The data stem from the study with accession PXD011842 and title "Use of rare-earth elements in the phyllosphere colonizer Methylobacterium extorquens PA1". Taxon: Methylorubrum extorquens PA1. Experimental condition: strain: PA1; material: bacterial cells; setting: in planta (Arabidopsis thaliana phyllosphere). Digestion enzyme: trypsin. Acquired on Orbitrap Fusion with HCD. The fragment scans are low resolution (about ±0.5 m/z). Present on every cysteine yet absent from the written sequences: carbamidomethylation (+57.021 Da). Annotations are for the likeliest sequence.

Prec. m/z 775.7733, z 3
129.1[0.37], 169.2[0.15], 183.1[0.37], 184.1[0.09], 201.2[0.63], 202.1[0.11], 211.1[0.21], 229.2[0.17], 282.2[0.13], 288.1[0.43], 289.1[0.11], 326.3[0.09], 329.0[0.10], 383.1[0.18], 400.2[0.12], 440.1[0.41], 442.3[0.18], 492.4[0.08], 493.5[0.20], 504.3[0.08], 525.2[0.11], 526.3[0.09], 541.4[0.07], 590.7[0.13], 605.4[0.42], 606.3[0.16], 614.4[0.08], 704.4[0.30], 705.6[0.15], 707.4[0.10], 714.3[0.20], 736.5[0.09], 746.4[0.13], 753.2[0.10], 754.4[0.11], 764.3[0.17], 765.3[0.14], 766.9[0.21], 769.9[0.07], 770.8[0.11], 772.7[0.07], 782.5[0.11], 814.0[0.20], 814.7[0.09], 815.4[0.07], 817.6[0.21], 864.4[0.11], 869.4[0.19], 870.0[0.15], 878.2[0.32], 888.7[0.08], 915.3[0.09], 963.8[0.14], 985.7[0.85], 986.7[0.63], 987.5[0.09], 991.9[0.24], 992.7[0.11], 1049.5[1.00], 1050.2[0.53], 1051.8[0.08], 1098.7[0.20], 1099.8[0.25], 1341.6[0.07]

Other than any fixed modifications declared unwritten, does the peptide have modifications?
No.

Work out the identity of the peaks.
mz,ion
288.1,y2
504.3,y4
605.4,y5
704.4,y6
817.6,y7
888.7,y8
985.7,y9
493.5,y9²⁺
714.3,y13²⁺
814.0,y15²⁺
878.2,y16²⁺
991.9,y19²⁺
1049.5,y20²⁺
229.2,b2
211.1,b2-H2O
326.3,b3-H2O
440.1,b5-H2O
782.5,b8-H2O
541.4,b11-H2O²⁺
201.2,a2
1098.7,y10 or y21²⁺
769.9,p-H2O³⁺
606.3,y5 iso1
705.6,y6 iso1
986.7,y9 iso1

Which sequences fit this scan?
EVDGGLQTVSLKLPAIVTTDLR (high, 99%)